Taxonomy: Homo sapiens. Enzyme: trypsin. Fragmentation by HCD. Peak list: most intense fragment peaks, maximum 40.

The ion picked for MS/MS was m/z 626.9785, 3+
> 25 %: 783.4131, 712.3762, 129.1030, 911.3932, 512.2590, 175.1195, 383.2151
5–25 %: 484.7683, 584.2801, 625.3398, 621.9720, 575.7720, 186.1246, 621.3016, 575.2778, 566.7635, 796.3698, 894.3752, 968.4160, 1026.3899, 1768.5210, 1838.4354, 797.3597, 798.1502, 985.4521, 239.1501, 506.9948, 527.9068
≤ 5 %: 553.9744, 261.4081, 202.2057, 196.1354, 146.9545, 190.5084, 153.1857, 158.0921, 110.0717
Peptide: NGPERGGQDGKASLEAHR - 99%
Modified residues: none
Elemental formula: C75H123N29O28
Cleavages seen: 9 of 17
Protein match: Serine/threonine-protein phosphatase 6 regulatory subunit 2 (PPP6R2, O75170)
Location: 668-685
Observed mass: 1877.914 Da
Residues the ladder does not order: N1-Q8, A16-H17
Fragment ions: y(1) (175.1195); y(3) (383.2151); y(4) (512.2590); y(5) (625.3398); y(6) (712.3762); y(7) (783.4131); y(9)++ (484.7683); b(8) (796.3698); b(9) (911.3932); b(10) (968.4160); b(12)++ (584.2801); y(1)-NH3 (158.0921); b(9)-NH3 (894.3752); b(12)-H2O++ (575.2778); b(12)-NH3++ (575.7720); parent-NH3+++ (621.3016); internal GK (186.1246); imm. H (110.0717)